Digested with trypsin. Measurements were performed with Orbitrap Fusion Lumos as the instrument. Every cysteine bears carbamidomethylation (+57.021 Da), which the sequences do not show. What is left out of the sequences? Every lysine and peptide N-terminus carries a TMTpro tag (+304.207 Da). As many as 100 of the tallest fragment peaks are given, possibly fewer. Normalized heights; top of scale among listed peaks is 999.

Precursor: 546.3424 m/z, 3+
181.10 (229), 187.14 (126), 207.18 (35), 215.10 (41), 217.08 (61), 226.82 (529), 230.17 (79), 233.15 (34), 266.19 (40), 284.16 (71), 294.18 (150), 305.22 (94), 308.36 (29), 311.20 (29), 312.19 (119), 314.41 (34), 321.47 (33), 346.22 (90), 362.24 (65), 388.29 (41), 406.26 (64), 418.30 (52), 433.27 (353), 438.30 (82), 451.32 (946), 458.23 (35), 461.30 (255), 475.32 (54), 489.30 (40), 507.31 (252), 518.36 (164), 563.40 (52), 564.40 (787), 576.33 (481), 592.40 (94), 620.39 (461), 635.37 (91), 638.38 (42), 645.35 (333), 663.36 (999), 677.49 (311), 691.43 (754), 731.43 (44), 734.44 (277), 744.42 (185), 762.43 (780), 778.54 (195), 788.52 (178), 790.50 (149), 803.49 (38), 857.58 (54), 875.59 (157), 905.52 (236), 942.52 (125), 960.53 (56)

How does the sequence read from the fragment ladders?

Precursor m/z 546.3424, charge 3+, neutral mass 1636.005 Da.

With water plus a proton (19.018) as the starting point, the y ladder from the C-terminus reads:
y1 451.32: +432.30 = K(+304.21)
y2 564.40: +113.08 = L/I
y3 677.49: +113.09 = L/I
y4 778.54: +101.05 = T
y5 875.59: +97.05 = P
From the final y ion to the whole peptide (MH+): 761.42 = a stretch of undetermined residues

Take a proton (1.007) as the start and read the b series from the N-terminus:
b1 362.24: +361.23 = G with the terminal +304.21
b2 461.30: +99.06 = V
b3 576.33: +115.03 = D
b4 663.36: +87.03 = S
b5 762.43: +99.07 = V
b7 960.53: +198.10 = a gap (could be P + T, in either order)
Interval from the last b ion to the full peptide (MH+ less H2O): 658.47 = a stretch of undetermined residues

With a calculated mass of 1636.006 Da, GVDSVPTLLK is the matched peptide. Telling L from I takes more than these masses.

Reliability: very high
Interpreted peaks:
  215.10 internal VD
  284.16 internal SVP
  294.18 internal PTL-H2O
  305.22 whole tag
  312.19 internal PTL
  362.24 b1
  438.30 y5(2+)
  451.32 y1
  461.30 b2
  564.40 y2
  576.33 b3
  635.37 a4
  645.35 b4-H2O
  663.36 b4
  677.49 y3
  734.44 a5
  744.42 b5-H2O
  762.43 b5
  778.54 y4
  857.58 y5-H2O
  875.59 y5
  942.52 b7-H2O
  960.53 b7